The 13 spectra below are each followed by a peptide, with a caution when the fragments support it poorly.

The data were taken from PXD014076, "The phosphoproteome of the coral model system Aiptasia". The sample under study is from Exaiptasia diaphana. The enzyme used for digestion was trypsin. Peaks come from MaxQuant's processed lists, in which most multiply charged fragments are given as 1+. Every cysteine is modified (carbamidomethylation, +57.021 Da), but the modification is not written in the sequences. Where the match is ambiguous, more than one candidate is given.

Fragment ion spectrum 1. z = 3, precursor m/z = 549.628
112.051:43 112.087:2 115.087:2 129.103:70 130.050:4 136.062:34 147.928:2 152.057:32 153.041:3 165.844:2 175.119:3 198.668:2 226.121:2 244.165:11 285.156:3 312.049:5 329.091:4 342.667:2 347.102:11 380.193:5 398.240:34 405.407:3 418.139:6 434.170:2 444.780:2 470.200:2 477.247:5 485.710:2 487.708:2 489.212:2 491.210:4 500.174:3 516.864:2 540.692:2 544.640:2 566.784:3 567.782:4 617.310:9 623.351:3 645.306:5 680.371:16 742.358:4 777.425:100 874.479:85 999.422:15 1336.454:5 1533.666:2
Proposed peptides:
1) KACQ[+0.9840]GVKPPGPQPGPK [very likely, 90%]
Labelled peaks:
112.051 43 ?
112.087 2 ?
115.087 2 ?
129.103 70 y1-18
130.050 4 ?
136.062 34 ?
147.928 2 ?
152.057 32 ?
153.041 3 ?
165.844 2 ?
175.119 3 ?
198.668 2 ?
226.121 2 ?
244.165 11 y2
285.156 3 ?
312.049 5 ?
329.091 4 ?
342.667 2 ?
347.102 11 int(CQ[+0.9840]G)
380.193 5 int(PGPQ)
398.240 34 y4
405.407 3 ?
418.139 6 int(ACQ[+0.9840]G)
434.170 2 ?
444.780 2 ?
470.200 2 ?
477.247 5 int(PPGPQ)
485.710 2 ?
487.708 2 ?
489.212 2 b4
491.210 4 ?
500.174 3 ?
516.864 2 ?
540.692 2 ?
544.640 2 ?
566.784 3 ?
567.782 4 ?
617.310 9 a6
623.351 3 y6
645.306 5 b6
680.371 16 y7
742.358 4 ?
777.425 100 y8
874.479 85 y9
999.422 15 ?
1336.454 5 ?
1533.666 2 ?

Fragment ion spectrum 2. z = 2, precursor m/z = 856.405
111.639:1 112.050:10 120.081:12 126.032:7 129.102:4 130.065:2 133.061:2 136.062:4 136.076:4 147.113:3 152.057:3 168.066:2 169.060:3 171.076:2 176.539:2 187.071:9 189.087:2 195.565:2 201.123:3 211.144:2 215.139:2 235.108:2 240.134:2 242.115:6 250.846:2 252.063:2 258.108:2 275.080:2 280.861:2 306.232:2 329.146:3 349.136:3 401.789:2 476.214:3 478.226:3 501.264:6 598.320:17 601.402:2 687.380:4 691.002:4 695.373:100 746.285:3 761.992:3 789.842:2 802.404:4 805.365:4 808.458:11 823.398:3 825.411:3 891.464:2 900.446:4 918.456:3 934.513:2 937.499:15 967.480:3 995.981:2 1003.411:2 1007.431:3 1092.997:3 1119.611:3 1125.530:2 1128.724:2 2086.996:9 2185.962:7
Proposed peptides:
1) TSAS[+79.9663]FSIELPPPGEAK at M+1 [toss-up, 50%]
2) TSASFS[+79.9663]IELPPPGEAK at M+1 [toss-up, 40%]
3) T[+79.9663]SASFSIELPPPGEAK at M+1 [long shot, 5%]
The site of the modification is ambiguous.
Labelled peaks (top candidate):
111.639 1 ?
112.050 10 ?
120.081 12 imm F
126.032 7 ?
129.102 4 y1-18
130.065 2 ?
133.061 2 ?
136.062 4 ?
136.076 4 ?
147.113 3 y1
152.057 3 ?
168.066 2 ?
169.060 3 int(GE-18)
171.076 2 b2-18
176.539 2 ?
187.071 9 int(GE)
189.087 2 b2
195.565 2 ?
201.123 3 y2-17
211.144 2 int(LP)
215.139 2 ?
235.108 2 int(FS)
240.134 2 ?
242.115 6 b3-18
250.846 2 ?
252.063 2 ?
258.108 2 int(GEA)
275.080 2 ?
280.861 2 ?
306.232 2 ?
329.146 3 b4-98
349.136 3 ?
401.789 2 ?
476.214 3 b5-98
478.226 3 int(PPPGE)
501.264 6 y5
598.320 17 y6
601.402 2 ?
687.380 4 ?
691.002 4 ?
695.373 100 y7
746.285 3 ?
761.992 3 ?
789.842 2 ?
802.404 4 ?
805.365 4 ?
808.458 11 y8
823.398 3 ?
825.411 3 ?
891.464 2 ?
900.446 4 ?
918.456 3 b9-98
934.513 2 ?
937.499 15 y9
967.480 3 ?
995.981 2 ?
1003.411 2 ?
1007.431 3 ?
1092.997 3 ?
1119.611 3 y11-18
1125.530 2 ?
1128.724 2 ?
2086.996 9 ?
2185.962 7 ?

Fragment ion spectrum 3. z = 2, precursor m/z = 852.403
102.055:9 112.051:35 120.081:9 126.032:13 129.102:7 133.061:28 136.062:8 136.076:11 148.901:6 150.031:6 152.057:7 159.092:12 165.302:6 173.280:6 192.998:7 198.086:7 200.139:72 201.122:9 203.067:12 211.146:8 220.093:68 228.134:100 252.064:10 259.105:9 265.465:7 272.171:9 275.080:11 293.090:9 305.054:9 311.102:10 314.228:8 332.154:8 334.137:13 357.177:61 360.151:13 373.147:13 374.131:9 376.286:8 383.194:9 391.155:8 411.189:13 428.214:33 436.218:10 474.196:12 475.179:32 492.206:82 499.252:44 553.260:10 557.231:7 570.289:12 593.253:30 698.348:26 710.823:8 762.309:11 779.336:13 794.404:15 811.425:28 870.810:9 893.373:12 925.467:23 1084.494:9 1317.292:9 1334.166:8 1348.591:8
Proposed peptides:
1) NLEAAAQLNWTTGNSN [near certain, 99%]
Labelled peaks:
102.055 9 imm E
112.051 35 ?
120.081 9 ?
126.032 13 ?
129.102 7 ?
133.061 28 y1
136.062 8 ?
136.076 11 ?
148.901 6 ?
150.031 6 ?
152.057 7 ?
159.092 12 imm W
165.302 6 ?
173.280 6 ?
192.998 7 ?
198.086 7 ?
200.139 72 a2
201.122 9 ?
203.067 12 y2-17
211.146 8 ?
220.093 68 y2
228.134 100 b2
252.064 10 ?
259.105 9 int(GNS)
265.465 7 ?
272.171 9 ?
275.080 11 ?
293.090 9 ?
305.054 9 ?
311.102 10 ?
314.228 8 ?
332.154 8 ?
334.137 13 y3
357.177 61 b3
360.151 13 int(TGNS)
373.147 13 y4-18
374.131 9 y4-17
376.286 8 ?
383.194 9 ?
391.155 8 y4
411.189 13 b4-17
428.214 33 b4
436.218 10 ?
474.196 12 y5-18
475.179 32 y5-17
492.206 82 y5
499.252 44 b5
553.260 10 b6-17
557.231 7 ?
570.289 12 b6
593.253 30 y6
698.348 26 b7
710.823 8 ?
762.309 11 y7-17
779.336 13 y7
794.404 15 b8-17
811.425 28 b8
870.810 9 ?
893.373 12 y8
925.467 23 b9
1084.494 9 ?
1317.292 9 ?
1334.166 8 ?
1348.591 8 ?

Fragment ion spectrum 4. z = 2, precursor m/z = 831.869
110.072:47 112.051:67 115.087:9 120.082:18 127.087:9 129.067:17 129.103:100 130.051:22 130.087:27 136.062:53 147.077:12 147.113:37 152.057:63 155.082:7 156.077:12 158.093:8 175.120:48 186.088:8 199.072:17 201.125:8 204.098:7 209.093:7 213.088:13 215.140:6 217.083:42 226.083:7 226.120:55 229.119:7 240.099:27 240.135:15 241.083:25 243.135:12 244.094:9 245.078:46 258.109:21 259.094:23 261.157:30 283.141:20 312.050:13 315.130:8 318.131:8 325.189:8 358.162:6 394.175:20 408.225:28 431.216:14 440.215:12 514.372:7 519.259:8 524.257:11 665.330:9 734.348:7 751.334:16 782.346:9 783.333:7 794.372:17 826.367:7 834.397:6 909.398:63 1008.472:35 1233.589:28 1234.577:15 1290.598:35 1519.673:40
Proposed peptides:
1) N[+0.9840]EQGPQVDEEQFNK [likely, 80%]
2) NEQ[+0.9840]GPQVDEEQFNK [long shot, 15%]
The site of the modification is ambiguous.
Labelled peaks (top candidate):
110.072 47 ?
112.051 67 ?
115.087 9 ?
120.082 18 imm F
127.087 9 ?
129.067 17 ?
129.103 100 y1-18
130.051 22 ?
130.087 27 y1-17
136.062 53 ?
147.077 12 ?
147.113 37 y1
152.057 63 ?
155.082 7 ?
156.077 12 ?
158.093 8 ?
175.120 48 ?
186.088 8 ?
199.072 17 ?
201.125 8 ?
204.098 7 ?
209.093 7 ?
213.088 13 ?
215.140 6 ?
217.083 42 a2
226.083 7 ?
226.120 55 ?
229.119 7 ?
240.099 27 ?
240.135 15 ?
241.083 25 ?
243.135 12 ?
244.094 9 ?
245.078 46 b2
258.109 21 ?
259.094 23 ?
261.157 30 y2
283.141 20 int(QGP)
312.050 13 ?
315.130 8 int(EQG)
318.131 8 ?
325.189 8 int(PQV)
358.162 6 ?
394.175 20 ?
408.225 28 y3
431.216 14 ?
440.215 12 int(PQVD)
514.372 7 ?
519.259 8 y4-17
524.257 11 ?
665.330 9 y5
734.348 7 ?
751.334 16 ?
782.346 9 ?
783.333 7 ?
794.372 17 y6
826.367 7 ?
834.397 6 ?
909.398 63 y7
1008.472 35 y8
1233.589 28 y10
1234.577 15 ?
1290.598 35 y11
1519.673 40 ?

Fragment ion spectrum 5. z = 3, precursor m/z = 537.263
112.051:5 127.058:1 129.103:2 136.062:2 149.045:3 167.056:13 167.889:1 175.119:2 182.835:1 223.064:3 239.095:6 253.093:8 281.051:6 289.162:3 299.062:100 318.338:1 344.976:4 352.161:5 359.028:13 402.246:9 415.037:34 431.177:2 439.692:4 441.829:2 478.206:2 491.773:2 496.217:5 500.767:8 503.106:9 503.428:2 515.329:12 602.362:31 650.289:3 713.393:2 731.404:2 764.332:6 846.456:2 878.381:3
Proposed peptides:
1) DHVGSPGNNESLINR at M+1 [near certain, 99%]
Labelled peaks:
112.051 5 ?
127.058 1 ?
129.103 2 ?
136.062 2 ?
149.045 3 ?
167.056 13 ?
167.889 1 ?
175.119 2 y1
182.835 1 ?
223.064 3 ?
239.095 6 ?
253.093 8 b2
281.051 6 ?
289.162 3 y2
299.062 100 ?
318.338 1 ?
344.976 4 ?
352.161 5 b3
359.028 13 ?
402.246 9 y3
415.037 34 ?
431.177 2 b9-17(2+)
439.692 4 b9(2+)
441.829 2 ?
478.206 2 b5-18
491.773 2 ?
496.217 5 b5
500.767 8 ?
503.106 9 ?
503.428 2 ?
515.329 12 y4
602.362 31 y5
650.289 3 b7
713.393 2 y6-18
731.404 2 y6
764.332 6 b8
846.456 2 ?
878.381 3 b9

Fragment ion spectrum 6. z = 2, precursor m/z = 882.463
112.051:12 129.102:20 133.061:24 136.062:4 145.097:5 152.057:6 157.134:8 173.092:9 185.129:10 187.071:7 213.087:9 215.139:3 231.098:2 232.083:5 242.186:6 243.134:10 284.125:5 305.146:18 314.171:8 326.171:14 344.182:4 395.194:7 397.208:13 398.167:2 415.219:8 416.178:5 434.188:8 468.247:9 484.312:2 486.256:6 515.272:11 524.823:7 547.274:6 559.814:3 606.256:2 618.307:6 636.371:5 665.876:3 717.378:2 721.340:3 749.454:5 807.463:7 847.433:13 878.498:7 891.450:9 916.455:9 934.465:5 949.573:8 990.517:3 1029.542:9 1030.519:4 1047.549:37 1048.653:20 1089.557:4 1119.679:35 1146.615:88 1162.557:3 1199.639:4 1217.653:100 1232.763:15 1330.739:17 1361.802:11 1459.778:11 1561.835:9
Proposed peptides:
1) KLPDS[+79.9663]LLSLVALETAN [near certain, 99%]
Labelled peaks:
112.051 12 ?
129.102 20 ?
133.061 24 y1
136.062 4 ?
145.097 5 int(TA-28)
152.057 6 ?
157.134 8 int(AL-28)
173.092 9 int(TA)
185.129 10 int(AL)
187.071 7 y2-17
213.087 9 int(PD)
215.139 3 int(LE-28)
231.098 2 int(ET)
232.083 5 ?
242.186 6 b2
243.134 10 int(LE)
284.125 5 ?
305.146 18 y3
314.171 8 int(ALE)
326.171 14 int(LPD)
344.182 4 int(LET)
395.194 7 ?
397.208 13 ?
398.167 2 ?
415.219 8 int(ALET)
416.178 5 y4-18
434.188 8 y4
468.247 9 ?
484.312 2 ?
486.256 6 ?
515.272 11 b9-18(2+)
524.823 7 b10-98(2+)
547.274 6 y5
559.814 3 ?
606.256 2 int(PDS[+79.9663]LL)
618.307 6 y6
636.371 5 b6-98
665.876 3 b12(2+)
717.378 2 y7
721.340 3 ?
749.454 5 b7-98
807.463 7 ?
847.433 13 b7
878.498 7 ?
891.450 9 ?
916.455 9 b8-18
934.465 5 b8
949.573 8 b9-98
990.517 3 ?
1029.542 9 b9-18
1030.519 4 b9-17
1047.549 37 b9
1048.653 20 ?
1089.557 4 ?
1119.679 35 b11-98
1146.615 88 b10
1162.557 3 ?
1199.639 4 b11-18
1217.653 100 b11
1232.763 15 b12-98
1330.739 17 b12
1361.802 11 b13-98
1459.778 11 b13
1561.835 9 ?

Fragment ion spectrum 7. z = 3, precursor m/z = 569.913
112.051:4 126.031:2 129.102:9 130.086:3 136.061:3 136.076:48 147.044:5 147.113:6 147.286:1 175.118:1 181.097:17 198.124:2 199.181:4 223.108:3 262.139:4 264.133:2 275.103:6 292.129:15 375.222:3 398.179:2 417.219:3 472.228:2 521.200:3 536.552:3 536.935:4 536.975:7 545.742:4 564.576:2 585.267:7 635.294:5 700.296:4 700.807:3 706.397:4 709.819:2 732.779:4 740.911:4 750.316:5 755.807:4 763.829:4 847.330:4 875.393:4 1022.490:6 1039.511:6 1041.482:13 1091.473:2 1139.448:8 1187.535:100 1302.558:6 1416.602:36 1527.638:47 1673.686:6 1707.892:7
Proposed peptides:
1) YQNDPSQY[+79.9663]KELDK [near certain, 99%]
Labelled peaks:
112.051 4 ?
126.031 2 ?
129.102 9 y1-18
130.086 3 y1-17
136.061 3 ?
136.076 48 imm Y
147.044 5 ?
147.113 6 y1
147.286 1 ?
175.118 1 ?
181.097 17 ?
198.124 2 ?
199.181 4 ?
223.108 3 ?
262.139 4 y2
264.133 2 a2
275.103 6 b2-17
292.129 15 b2
375.222 3 y3
398.179 2 ?
417.219 3 ?
472.228 2 ?
521.200 3 b4
536.552 3 ?
536.935 4 ?
536.975 7 ?
545.742 4 y8(2+)
564.576 2 ?
585.267 7 y9-18(2+)
635.294 5 ?
700.296 4 y11-17(2+)
700.807 3 ?
706.397 4 ?
709.819 2 ?
732.779 4 ?
740.911 4 ?
750.316 5 ?
755.807 4 ?
763.829 4 y12-18(2+)
847.330 4 ?
875.393 4 y6
1022.490 6 ?
1039.511 6 ?
1041.482 13 ?
1091.473 2 ?
1139.448 8 ?
1187.535 100 y9
1302.558 6 y10
1416.602 36 y11
1527.638 47 y12-17
1673.686 6 ?
1707.892 7 ?

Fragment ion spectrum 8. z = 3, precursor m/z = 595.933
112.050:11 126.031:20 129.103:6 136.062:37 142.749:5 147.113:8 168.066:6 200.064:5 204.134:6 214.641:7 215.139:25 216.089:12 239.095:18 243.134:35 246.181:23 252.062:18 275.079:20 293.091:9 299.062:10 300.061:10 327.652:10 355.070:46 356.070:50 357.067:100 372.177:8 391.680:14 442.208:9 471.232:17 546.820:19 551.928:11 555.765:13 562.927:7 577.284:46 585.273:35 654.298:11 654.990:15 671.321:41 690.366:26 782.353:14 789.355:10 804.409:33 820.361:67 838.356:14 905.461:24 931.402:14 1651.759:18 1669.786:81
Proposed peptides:
1) RDQANS[+79.9663]QTNLTDDVK at M+1 [near certain, 99%]
Labelled peaks:
112.050 11 ?
126.031 20 ?
129.103 6 y1-18
136.062 37 ?
142.749 5 ?
147.113 8 y1
168.066 6 ?
200.064 5 ?
204.134 6 ?
214.641 7 ?
215.139 25 ?
216.089 12 ?
239.095 18 ?
243.134 35 ?
246.181 23 y2
252.062 18 ?
275.079 20 ?
293.091 9 ?
299.062 10 ?
300.061 10 ?
327.652 10 b6-98(2+)
355.070 46 ?
356.070 50 ?
357.067 100 ?
372.177 8 ?
391.680 14 b7-98(2+)
442.208 9 b8-98(2+)
471.232 17 b4
546.820 19 ?
551.928 11 ?
555.765 13 b10-98(2+)
562.927 7 ?
577.284 46 y5
585.273 35 b5
654.298 11 b6-98
654.990 15 ?
671.321 41 ?
690.366 26 y6
782.353 14 b7-98
789.355 10 ?
804.409 33 y7
820.361 67 ?
838.356 14 ?
905.461 24 y8
931.402 14 ?
1651.759 18 ?
1669.786 81 ?

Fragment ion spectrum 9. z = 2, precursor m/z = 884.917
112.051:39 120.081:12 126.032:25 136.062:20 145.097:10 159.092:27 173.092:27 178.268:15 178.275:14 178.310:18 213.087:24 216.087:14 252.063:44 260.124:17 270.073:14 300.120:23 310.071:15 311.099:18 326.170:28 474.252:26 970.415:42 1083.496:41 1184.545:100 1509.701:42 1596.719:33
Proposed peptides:
1) TASPDITIDITS[+79.9663]PTEK [likely, 80%]
2) TASPDITIDIT[+79.9663]SPTEK [long shot, 10%]
The site of the modification is ambiguous.
Labelled peaks (top candidate):
112.051 39 ?
120.081 12 ?
126.032 25 ?
136.062 20 ?
145.097 10 a2
159.092 27 ?
173.092 27 b2
178.268 15 ?
178.275 14 ?
178.310 18 ?
213.087 24 int(PD)
216.087 14 ?
252.063 44 ?
260.124 17 b3
270.073 14 ?
300.120 23 int(SPD)
310.071 15 ?
311.099 18 ?
326.170 28 int(PDI)
474.252 26 y4
970.415 42 y8
1083.496 41 y9
1184.545 100 y10
1509.701 42 y13
1596.719 33 y14

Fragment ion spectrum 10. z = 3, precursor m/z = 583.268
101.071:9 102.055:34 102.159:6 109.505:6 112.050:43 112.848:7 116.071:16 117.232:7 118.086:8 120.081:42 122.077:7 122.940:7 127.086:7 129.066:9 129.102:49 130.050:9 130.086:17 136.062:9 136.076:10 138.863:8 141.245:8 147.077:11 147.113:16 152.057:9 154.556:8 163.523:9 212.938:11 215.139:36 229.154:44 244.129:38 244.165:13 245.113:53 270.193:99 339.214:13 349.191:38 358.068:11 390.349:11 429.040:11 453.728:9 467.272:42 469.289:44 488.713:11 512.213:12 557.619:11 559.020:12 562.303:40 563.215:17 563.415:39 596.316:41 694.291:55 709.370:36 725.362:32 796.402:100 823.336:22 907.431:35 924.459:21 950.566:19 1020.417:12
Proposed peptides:
1) RLS[+79.9663]QEEQSFNVMAK at M+1 [near certain, 99%]
Labelled peaks:
101.071 9 imm Q
102.055 34 imm E
102.159 6 ?
109.505 6 ?
112.050 43 ?
112.848 7 ?
116.071 16 ?
117.232 7 ?
118.086 8 ?
120.081 42 imm F
122.077 7 ?
122.940 7 ?
127.086 7 b2-17(2+)
129.066 9 ?
129.102 49 y1-18
130.050 9 ?
130.086 17 y1-17
136.062 9 ?
136.076 10 ?
138.863 8 ?
141.245 8 ?
147.077 11 ?
147.113 16 y1
152.057 9 ?
154.556 8 ?
163.523 9 ?
212.938 11 ?
215.139 36 ?
229.154 44 ?
244.129 38 ?
244.165 13 ?
245.113 53 ?
270.193 99 b2
339.214 13 b3-98
349.191 38 y3
358.068 11 ?
390.349 11 ?
429.040 11 ?
453.728 9 y8-18(2+)
467.272 42 b4-98
469.289 44 ?
488.713 11 ?
512.213 12 ?
557.619 11 ?
559.020 12 ?
562.303 40 y5
563.215 17 ?
563.415 39 ?
596.316 41 b5-98
694.291 55 b5
709.370 36 y6
725.362 32 b6-98
796.402 100 y7
823.336 22 b6
907.431 35 y8-17
924.459 21 y8
950.566 19 ?
1020.417 12 b8-18

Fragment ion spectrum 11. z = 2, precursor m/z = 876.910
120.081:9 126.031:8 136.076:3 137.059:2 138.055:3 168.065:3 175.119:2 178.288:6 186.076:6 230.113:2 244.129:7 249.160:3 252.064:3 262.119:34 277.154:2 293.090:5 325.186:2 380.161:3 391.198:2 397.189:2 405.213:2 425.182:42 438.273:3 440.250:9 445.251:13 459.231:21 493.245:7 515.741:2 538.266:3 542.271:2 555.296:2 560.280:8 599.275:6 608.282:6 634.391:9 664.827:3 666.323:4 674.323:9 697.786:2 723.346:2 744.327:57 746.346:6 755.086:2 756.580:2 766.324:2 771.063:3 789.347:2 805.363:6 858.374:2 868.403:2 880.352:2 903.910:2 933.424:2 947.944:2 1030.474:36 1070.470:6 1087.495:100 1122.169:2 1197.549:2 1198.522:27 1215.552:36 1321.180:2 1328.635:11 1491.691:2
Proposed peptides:
1) FNYLQGPQMNN[+0.9840]GNVR [near certain, 98%]
Labelled peaks:
120.081 9 imm F
126.031 8 ?
136.076 3 imm Y
137.059 2 ?
138.055 3 ?
168.065 3 ?
175.119 2 y1
178.288 6 ?
186.076 6 ?
230.113 2 ?
244.129 7 ?
249.160 3 int(YL-28)
252.064 3 ?
262.119 34 b2
277.154 2 int(YL)
293.090 5 ?
325.186 2 ?
380.161 3 ?
391.198 2 int(NYL)
397.189 2 a3
405.213 2 int(YLQ)
425.182 42 b3
438.273 3 ?
440.250 9 ?
445.251 13 y4
459.231 21 ?
493.245 7 ?
515.741 2 y9(2+)
538.266 3 b4
542.271 2 ?
555.296 2 ?
560.280 8 y5
599.275 6 ?
608.282 6 y11(2+)
634.391 9 ?
664.827 3 y12(2+)
666.323 4 b5
674.323 9 y6
697.786 2 ?
723.346 2 b6
744.327 57 ?
746.346 6 ?
755.086 2 ?
756.580 2 ?
766.324 2 ?
771.063 3 ?
789.347 2 ?
805.363 6 y7
858.374 2 ?
868.403 2 prec-17(2+)
880.352 2 ?
903.910 2 ?
933.424 2 y8
947.944 2 ?
1030.474 36 y9
1070.470 6 y10-17
1087.495 100 y10
1122.169 2 ?
1197.549 2 ?
1198.522 27 y11-17
1215.552 36 y11
1321.180 2 ?
1328.635 11 y12
1491.691 2 y13

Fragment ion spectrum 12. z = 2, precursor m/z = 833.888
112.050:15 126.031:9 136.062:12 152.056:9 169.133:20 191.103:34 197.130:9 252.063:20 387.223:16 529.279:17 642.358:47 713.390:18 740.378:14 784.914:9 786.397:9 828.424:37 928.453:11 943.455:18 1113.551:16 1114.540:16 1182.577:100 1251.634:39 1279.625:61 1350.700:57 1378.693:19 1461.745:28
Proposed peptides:
1) RDSGIIADN[+0.9840]GLS[+79.9663]PVTA [likely, 80%]
Labelled peaks:
112.050 15 ?
126.031 9 ?
136.062 12 ?
152.056 9 ?
169.133 20 int(PV-28)
191.103 34 y2
197.130 9 int(PV)
252.063 20 ?
387.223 16 y4
529.279 17 b5
642.358 47 b6
713.390 18 b7
740.378 14 b15-98(2+)
784.914 9 prec-98(2+)
786.397 9 ?
828.424 37 b8
928.453 11 ?
943.455 18 b9
1113.551 16 b11
1114.540 16 ?
1182.577 100 b12-98
1251.634 39 ?
1279.625 61 b13-98
1350.700 57 ?
1378.693 19 b14-98
1461.745 28 ?

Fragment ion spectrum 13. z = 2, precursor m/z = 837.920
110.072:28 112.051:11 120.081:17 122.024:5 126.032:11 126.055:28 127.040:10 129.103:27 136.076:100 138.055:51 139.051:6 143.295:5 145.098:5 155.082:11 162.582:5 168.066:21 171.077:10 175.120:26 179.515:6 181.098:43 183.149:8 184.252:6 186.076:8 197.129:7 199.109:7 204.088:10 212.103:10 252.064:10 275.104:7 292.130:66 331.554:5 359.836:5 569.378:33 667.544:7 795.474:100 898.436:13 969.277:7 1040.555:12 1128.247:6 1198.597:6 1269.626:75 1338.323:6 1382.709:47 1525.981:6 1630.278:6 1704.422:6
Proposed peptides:
1) YQIGGDNMPEPIAIR at M+1 [very likely, 90%]
Labelled peaks:
110.072 28 ?
112.051 11 ?
120.081 17 ?
122.024 5 ?
126.032 11 ?
126.055 28 ?
127.040 10 ?
129.103 27 ?
136.076 100 imm Y
138.055 51 ?
139.051 6 ?
143.295 5 ?
145.098 5 ?
155.082 11 ?
162.582 5 ?
168.066 21 ?
171.077 10 ?
175.120 26 y1
179.515 6 ?
181.098 43 ?
183.149 8 ?
184.252 6 ?
186.076 8 ?
197.129 7 ?
199.109 7 ?
204.088 10 ?
212.103 10 ?
252.064 10 ?
275.104 7 b2-17
292.130 66 b2
331.554 5 ?
359.836 5 ?
569.378 33 y5
667.544 7 ?
795.474 100 y7
898.436 13 ?
969.277 7 ?
1040.555 12 y9
1128.247 6 ?
1198.597 6 ?
1269.626 75 y12
1338.323 6 ?
1382.709 47 y13
1525.981 6 ?
1630.278 6 ?
1704.422 6 ?